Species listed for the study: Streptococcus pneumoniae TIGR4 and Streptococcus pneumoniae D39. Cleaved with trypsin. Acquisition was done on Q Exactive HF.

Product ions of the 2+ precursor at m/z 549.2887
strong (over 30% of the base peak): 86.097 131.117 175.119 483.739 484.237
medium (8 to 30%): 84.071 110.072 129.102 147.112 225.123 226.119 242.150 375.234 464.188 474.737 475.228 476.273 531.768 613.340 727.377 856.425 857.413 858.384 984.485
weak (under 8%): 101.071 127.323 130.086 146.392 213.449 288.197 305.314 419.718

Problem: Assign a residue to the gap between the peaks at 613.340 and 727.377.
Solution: The step is 114.037; asparagine (N) has residue mass 114.043 and matches it.

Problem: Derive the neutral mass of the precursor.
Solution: In daltons, 1096.563, from (m/z − 1.00728) × 2.

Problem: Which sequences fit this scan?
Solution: IQENHTSLR
How sure: secure, 99%

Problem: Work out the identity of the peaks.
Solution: 86.097 is immonium L/I | 101.071 is immonium Q | 110.072 is immonium H | 175.119 is y1 | 225.123 is b2-NH3 | 242.150 is b2 | 375.234 is y3 | 483.739 is y8-H2O 2+ | 484.237 is y8-NH3 2+ | 613.340 is y5 | 727.377 is y6 | 856.425 is y7 | 984.485 is y8

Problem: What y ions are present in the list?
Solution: y1, y3, y5, y6, y7 and y8.